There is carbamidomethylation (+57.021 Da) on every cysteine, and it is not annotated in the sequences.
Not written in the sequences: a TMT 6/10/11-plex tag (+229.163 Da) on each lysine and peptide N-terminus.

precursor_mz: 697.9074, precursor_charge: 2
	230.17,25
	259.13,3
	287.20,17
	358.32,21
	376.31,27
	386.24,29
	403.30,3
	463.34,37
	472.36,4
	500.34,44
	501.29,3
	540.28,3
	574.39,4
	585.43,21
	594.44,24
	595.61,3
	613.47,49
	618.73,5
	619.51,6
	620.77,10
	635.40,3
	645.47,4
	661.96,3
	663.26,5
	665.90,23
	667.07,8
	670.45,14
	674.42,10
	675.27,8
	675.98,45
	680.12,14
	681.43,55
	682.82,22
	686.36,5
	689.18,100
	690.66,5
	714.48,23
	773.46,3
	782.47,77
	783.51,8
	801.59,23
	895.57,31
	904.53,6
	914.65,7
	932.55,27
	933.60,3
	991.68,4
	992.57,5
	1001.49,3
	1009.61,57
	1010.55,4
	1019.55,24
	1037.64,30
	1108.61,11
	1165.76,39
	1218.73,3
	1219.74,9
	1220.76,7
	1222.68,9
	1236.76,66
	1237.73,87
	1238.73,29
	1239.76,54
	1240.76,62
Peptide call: GVNLTSMSK (very high)
Formula: C54[13C]8H109N13[15N]2O18S | Bonds covered: 8 of 8 | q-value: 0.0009 | Organism: Homo sapiens | Observed mass: 1393.800 Da | Cleavage: one end was not made by the enzyme
Fragment assignments:
- 259.13: a(1)
- 287.20: b(1)
- 358.32: a(2) or y(1)-18
- 376.31: y(1)
- 386.24: b(2)
- 463.34: y(2)
- 472.36: a(3)
- 500.34: b(3)
- 501.29: b(3) 13C
- 585.43: a(4)
- 594.44: y(3)
- 595.61: y(3) 13C
- 613.47: b(4)
- 681.43: y(4)
- 689.18: p-18^2
- 714.48: b(5)
- 773.46: a(6)
- 782.47: y(5)
- 801.59: b(6)
- 895.57: y(6)
- 904.53: a(7)
- 914.65: b(7)-18
- 932.55: b(7)
- 933.60: b(7) 13C
- 992.57: y(7)-17
- 1001.49: b(8)-18
- 1009.61: y(7)
- 1010.55: y(7) 13C
- 1019.55: b(8)
- 1108.61: y(8)

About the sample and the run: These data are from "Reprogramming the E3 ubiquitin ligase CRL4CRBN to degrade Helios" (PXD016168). Sample source (organism): Homo sapiens. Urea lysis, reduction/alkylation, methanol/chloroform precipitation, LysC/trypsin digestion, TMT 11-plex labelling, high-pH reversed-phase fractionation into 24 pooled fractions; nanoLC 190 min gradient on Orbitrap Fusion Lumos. Sample details: run type: fraction series; strain: Jurkat; material: cells; health: T-cell acute lymphoblastic leukemia cell line; time: 4 hours; tmt channels: vehicle (DMSO) x3, ALV1 1 µM, ALV2 1 µM; fraction: 22. Proteolysis was carried out with trypsin. Instrument and fragmentation method: Orbitrap Fusion Lumos, CID. The fragment scans are low resolution (about ±0.5 m/z).